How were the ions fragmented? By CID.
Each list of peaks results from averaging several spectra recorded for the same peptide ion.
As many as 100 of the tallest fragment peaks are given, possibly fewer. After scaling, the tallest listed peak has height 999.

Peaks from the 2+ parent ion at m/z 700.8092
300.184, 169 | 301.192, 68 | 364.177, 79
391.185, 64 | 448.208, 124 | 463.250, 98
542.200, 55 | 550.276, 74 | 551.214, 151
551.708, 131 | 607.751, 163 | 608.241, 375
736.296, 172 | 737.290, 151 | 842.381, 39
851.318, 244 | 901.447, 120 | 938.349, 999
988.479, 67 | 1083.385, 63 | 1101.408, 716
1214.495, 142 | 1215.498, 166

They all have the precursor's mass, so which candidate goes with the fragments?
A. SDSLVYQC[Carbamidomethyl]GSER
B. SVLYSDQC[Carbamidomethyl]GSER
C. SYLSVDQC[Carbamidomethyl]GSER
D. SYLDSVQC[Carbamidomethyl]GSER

B fits best.

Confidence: very strong, 99%
Annotation:
mz,ion
391.19,y3
448.21,y4
608.24,y5
736.30,y6
851.32,y7
938.35,y8
1101.41,y9
551.21,y9 2+
1214.50,y10
607.75,y10 2+
300.18,b3
463.25,b4
550.28,b5
1083.39,y9-H2O
542.20,y9-H2O 2+
364.18,int LYS
301.19,b3 13C
551.71,y9 2+ 13C
737.29,y6 13C
1215.50,y10 13C